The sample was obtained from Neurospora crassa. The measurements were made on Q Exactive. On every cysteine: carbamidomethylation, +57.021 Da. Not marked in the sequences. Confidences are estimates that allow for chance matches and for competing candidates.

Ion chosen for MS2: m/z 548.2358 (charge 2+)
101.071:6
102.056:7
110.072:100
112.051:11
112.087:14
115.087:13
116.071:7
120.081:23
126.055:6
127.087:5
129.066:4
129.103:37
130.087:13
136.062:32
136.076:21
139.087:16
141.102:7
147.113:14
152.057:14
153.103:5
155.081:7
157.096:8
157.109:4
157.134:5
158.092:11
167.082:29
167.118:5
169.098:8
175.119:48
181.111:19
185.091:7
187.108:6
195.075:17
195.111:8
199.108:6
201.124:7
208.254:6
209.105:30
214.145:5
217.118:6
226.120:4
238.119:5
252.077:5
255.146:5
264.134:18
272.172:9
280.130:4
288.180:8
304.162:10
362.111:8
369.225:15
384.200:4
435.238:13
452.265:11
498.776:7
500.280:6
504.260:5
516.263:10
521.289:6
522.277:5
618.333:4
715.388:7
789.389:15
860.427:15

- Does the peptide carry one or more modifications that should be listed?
  Yes - phosphorylation on S6.

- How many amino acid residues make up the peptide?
  It contains 9 residues.

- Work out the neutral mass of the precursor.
  Applying (m/z − 1.00728) × 2 yields 1094.457 Da.

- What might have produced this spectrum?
  HAGIDS[Phospho]PYR (0.99)

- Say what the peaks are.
  175.12 y1, 435.24 y3, 209.11 b2, 157.11 y1-H2O, 158.09 y1-NH3, 504.26 y4-H3PO4, 789.39 y7-H3PO4, 860.43 y8-H3PO4, 181.11 a2, 110.07 Imm-H, 112.09 Imm-R-NH3, 136.08 Imm-Y

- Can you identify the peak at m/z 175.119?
  The peak at m/z 175.119 is assigned to y1, which represents the last residue (R), charge 1+.

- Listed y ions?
  y1 and y3.

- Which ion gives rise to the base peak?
  The ion Imm-H accounts for m/z 110.072: the immonium ion of histidine.

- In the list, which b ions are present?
  b2.